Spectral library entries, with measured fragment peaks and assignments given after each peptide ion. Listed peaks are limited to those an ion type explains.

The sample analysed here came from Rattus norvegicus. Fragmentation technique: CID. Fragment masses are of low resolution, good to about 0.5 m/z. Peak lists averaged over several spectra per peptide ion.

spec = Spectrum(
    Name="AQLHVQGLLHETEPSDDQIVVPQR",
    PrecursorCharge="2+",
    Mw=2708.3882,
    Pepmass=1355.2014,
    msms=[(400.30, 13, "y3"), (499.50, 11, "y4"), (549.30, 7, "b5"), (598.40, 6, "y5"), (677.60, 6, "b6"), (821.60, 8, "y7-H2O"), (822.50, 13, "y7-NH3"), (839.60, 72, "y7"), (840.70, 26, "y7 13C"), (847.50, 9, "b8"), (954.60, 76, "y8"), (955.60, 30, "y8 13C"), (960.60, 16, "b9"), (961.60, 11, "b9 13C"), (1069.50, 5, "y9"), (1080.80, 6, "b10-NH3"), (1097.70, 22, "b10"), (1098.80, 10, "b10 13C"), (1130.70, 8, "y20++"), (1155.80, 6, "b21++"), (1199.40, 17, "y21++"), (1226.80, 21, "b11"), (1227.80, 19, "b11 13C"), (1235.80, 7, "y11-H2O"), (1253.70, 100, "y11"), (1254.70, 61, "y11 13C"), (1309.80, 9, "b12-H2O"), (1310.90, 7, "b12-H2O 13C"), (1439.80, 14, "b13-NH3"), (1441.00, 7, "b13-NH3 13C"), (1456.70, 51, "b13"), (1457.70, 40, "b13 13C"), (1483.90, 23, "y13"), (1484.80, 18, "y13 13C"), (1612.80, 13, "y14"), (1613.90, 11, "y14 13C"), (1749.90, 31, "y15"), (1751.00, 27, "y15 13C"), (1755.90, 43, "b16"), (1756.80, 43, "b16 13C"), (1854.00, 6, "b17-NH3"), (1862.90, 13, "y16"), (1864.10, 9, "y16 13C"), (1871.00, 40, "b17"), (1872.00, 38, "b17 13C")]
)
Reliability: 99%

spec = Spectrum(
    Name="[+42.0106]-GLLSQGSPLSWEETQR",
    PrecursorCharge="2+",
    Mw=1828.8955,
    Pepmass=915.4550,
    msms=[(303.10, 7, "y2"), (404.20, 27, "y3"), (413.30, 10, "b4"), (533.30, 37, "y4"), (534.30, 9, "y4 13C"), (598.30, 22, "b6"), (599.30, 8, "b6 13C"), (657.20, 10, "a7"), (662.30, 56, "y5"), (663.30, 14, "y5 13C"), (667.40, 7, "b7-H2O"), (685.20, 48, "b7"), (709.50, 9, "y12++"), (753.00, 38, "y13++"), (782.20, 9, "b8"), (809.50, 15, "y14++"), (830.30, 10, "y6-H2O"), (848.50, 36, "y6"), (849.40, 16, "y6 13C"), (865.80, 8, "y15++"), (877.40, 9, "b9-H2O"), (895.40, 36, "b9"), (906.20, 20, "parent-H2O++"), (935.30, 32, "y7"), (982.30, 14, "b10"), (1127.50, 17, "y9-H2O"), (1128.40, 12, "y9-H2O 13C"), (1145.40, 100, "y9"), (1146.50, 40, "y9 13C"), (1168.50, 8, "b11"), (1169.40, 7, "b11 13C"), (1232.50, 21, "y10"), (1233.50, 10, "y10 13C"), (1271.50, 15, "y11-H2O"), (1272.50, 12, "y11-H2O 13C"), (1289.50, 29, "y11"), (1290.50, 16, "y11 13C"), (1297.40, 23, "b12"), (1298.50, 19, "b12 13C"), (1400.50, 7, "y12-NH3"), (1417.60, 8, "y12"), (1426.40, 25, "b13"), (1427.40, 20, "b13 13C"), (1504.60, 10, "y13"), (1638.60, 8, "b15-NH3")]
)
Reliability: 99%